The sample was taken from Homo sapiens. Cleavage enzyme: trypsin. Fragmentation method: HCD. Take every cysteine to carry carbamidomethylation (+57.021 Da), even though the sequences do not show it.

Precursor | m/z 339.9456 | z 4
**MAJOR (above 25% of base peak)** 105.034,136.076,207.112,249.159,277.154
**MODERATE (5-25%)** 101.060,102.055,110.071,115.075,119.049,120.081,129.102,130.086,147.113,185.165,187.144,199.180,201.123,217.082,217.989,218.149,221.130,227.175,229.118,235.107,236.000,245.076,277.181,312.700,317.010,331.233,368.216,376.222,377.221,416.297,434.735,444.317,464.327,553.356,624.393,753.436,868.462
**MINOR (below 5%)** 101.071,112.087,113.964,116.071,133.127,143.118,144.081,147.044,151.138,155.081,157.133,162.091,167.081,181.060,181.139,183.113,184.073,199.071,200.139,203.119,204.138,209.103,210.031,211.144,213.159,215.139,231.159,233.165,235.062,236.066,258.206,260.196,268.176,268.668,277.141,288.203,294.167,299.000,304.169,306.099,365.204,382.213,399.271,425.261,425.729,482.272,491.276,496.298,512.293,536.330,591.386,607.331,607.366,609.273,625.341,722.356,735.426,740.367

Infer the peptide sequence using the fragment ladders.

At charge 4+, a precursor m/z of 339.9456 gives a neutral mass of 1355.753 Da.

From a start of water plus a proton (19.018), the y ions read from the C-terminal end:
y1 147.113: +128.095 = K
y2 260.196: +113.083 = L/I
y3 416.297: +156.101 = R
y4 553.356: +137.059 = H
y5 624.393: +71.037 = A
y6 753.436: +129.043 = E
y7 868.462: +115.026 = D
Step from the last y ion to MH+: 488.30 = a gap, left open

Series: b; read from: N-terminus; start: a proton (1.007):
b2 277.154: +276.147 = tentatively L/I + Y, order unknown
b3 376.222: +99.068 = V

Given the precursor mass, the b ion at 376.222 and the y ion at 868.462 break bonds that are 113.08 apart: L/I

These singly charged ions give only part of the sequence: <gap 276.147>VLDEAHRLK. Any L could be I.

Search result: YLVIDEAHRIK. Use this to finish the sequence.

YL weighs 276.147, for the gap of 276.147.
Its calculated mass is 1355.756 Da, and the precursor gives 1355.753.

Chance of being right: 99%
Fragment matches:
| m/z | ion |
|---|---|
| 102.055 | E immonium |
| 110.071 | H immonium |
| 112.087 | R-NH3 immonium |
| 129.102 | y1-H2O |
| 130.086 | y1-NH3 |
| 136.076 | Y immonium |
| 147.113 | y1 |
| 185.165 | int. LV-CO |
| 200.139 | y3-NH3 2+ |
| 201.123 | int. ID-CO |
| 209.103 | int. AH |
| 213.159 | int. LV |
| 217.082 | int. DE-CO |
| 229.118 | int. ID |
| 245.076 | int. DE |
| 249.159 | a2 |
| 260.196 | y2 |
| 268.668 | y4-NH3 2+ |
| 277.154 | b2 |
| 277.181 | y4 2+ |
| 294.167 | int. HR |
| 312.700 | y5 2+ |
| 365.204 | int. AHR |
| 368.216 | y6-H2O 2+ |
| 376.222 | b3 |
| 377.221 | y6 2+ |
| 399.271 | y3-NH3 |
| 416.297 | y3 |
| 425.729 | y7-H2O 2+ |
| 434.735 | y7 2+ |
| 482.272 | y8-H2O 2+ |
| 491.276 | y8 2+ |
| 536.330 | y4-NH3 |
| 553.356 | y4 |
| 607.366 | y5-NH3 |
| 624.393 | y5 |
| 735.426 | y6-H2O |
| 753.436 | y6 |
| 868.462 | y7 |